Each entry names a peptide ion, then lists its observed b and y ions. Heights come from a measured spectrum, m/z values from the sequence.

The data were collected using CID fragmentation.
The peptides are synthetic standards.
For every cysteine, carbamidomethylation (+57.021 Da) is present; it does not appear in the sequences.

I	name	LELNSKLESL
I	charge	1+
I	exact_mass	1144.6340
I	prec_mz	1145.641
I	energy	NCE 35
	m/z 470.261 intensité 50 [b4]
	m/z 557.293 intensité 90 [b5]
	m/z 589.356 intensité 100 [y5]
	m/z 676.388 intensité 130 [y6]
	m/z 685.388 intensité 310 [b6]
	m/z 790.430 intensité 100 [y7]
	m/z 798.472 intensité 680 [b7]
	m/z 903.515 intensité 290 [y8]
	m/z 927.515 intensité 1000 [b8]
	m/z 1014.547 intensité 570 [b9]
	m/z 1032.557 intensité 80 [y9]

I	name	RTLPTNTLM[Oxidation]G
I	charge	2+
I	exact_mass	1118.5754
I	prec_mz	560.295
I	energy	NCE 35
	m/z 223.075 intensité 260 [y2]
	m/z 258.156 intensité 20 [b2]
	m/z 336.159 intensité 60 [y3]
	m/z 371.240 intensité 340 [b3]
	m/z 392.719 intensité 20 [b7(2+)]
	m/z 437.206 intensité 50 [y4]
	m/z 449.261 intensité 90 [b8(2+)]
	m/z 468.293 intensité 90 [b4]
	m/z 522.779 intensité 1000 [b9(2+)]
	m/z 551.249 intensité 650 [y5]
	m/z 569.341 intensité 30 [b5]
	m/z 652.297 intensité 10 [y6]
	m/z 683.383 intensité 80 [b6]
	m/z 749.350 intensité 300 [y7]
	m/z 784.431 intensité 90 [b7]
	m/z 862.434 intensité 20 [y8]
	m/z 897.515 intensité 590 [b8]

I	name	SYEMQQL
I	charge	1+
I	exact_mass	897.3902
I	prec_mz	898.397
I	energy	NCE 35
	m/z 260.160 intensité 30 [y2]
	m/z 380.145 intensité 170 [b3]
	m/z 388.219 intensité 150 [y3]
	m/z 511.186 intensité 160 [b4]
	m/z 519.260 intensité 120 [y4]
	m/z 639.244 intensité 480 [b5]
	m/z 648.302 intensité 120 [y5]
	m/z 767.303 intensité 1000 [b6]

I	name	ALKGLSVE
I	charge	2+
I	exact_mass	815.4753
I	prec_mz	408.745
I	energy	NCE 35
	m/z 148.060 intensité 540 [y1]
	m/z 185.128 intensité 250 [b2]
	m/z 247.129 intensité 130 [y2]
	m/z 313.223 intensité 50 [b3]
	m/z 316.684 intensité 10 [y6(2+)]
	m/z 334.161 intensité 230 [y3]
	m/z 335.218 intensité 90 [b7(2+)]
	m/z 370.245 intensité 20 [b4]
	m/z 373.226 intensité 40 [y7(2+)]
	m/z 483.329 intensité 420 [b5]
	m/z 504.266 intensité 110 [y5]
	m/z 570.361 intensité 170 [b6]
	m/z 632.361 intensité 970 [y6]
	m/z 669.429 intensité 1000 [b7]
	m/z 745.445 intensité 20 [y7]

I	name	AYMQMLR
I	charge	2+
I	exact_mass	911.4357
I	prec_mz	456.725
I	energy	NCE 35
	m/z 175.119 intensité 70 [y1]
	m/z 235.108 intensité 330 [b2]
	m/z 288.203 intensité 110 [y2]
	m/z 339.675 intensité 390 [y5(2+)]
	m/z 366.148 intensité 90 [b3]
	m/z 419.243 intensité 160 [y3]
	m/z 421.207 intensité 110 [y6(2+)]
	m/z 494.207 intensité 50 [b4]
	m/z 547.302 intensité 390 [y4]
	m/z 625.247 intensité 70 [b5]
	m/z 678.343 intensité 1000 [y5]
	m/z 738.331 intensité 90 [b6]
	m/z 841.406 intensité 10 [y6]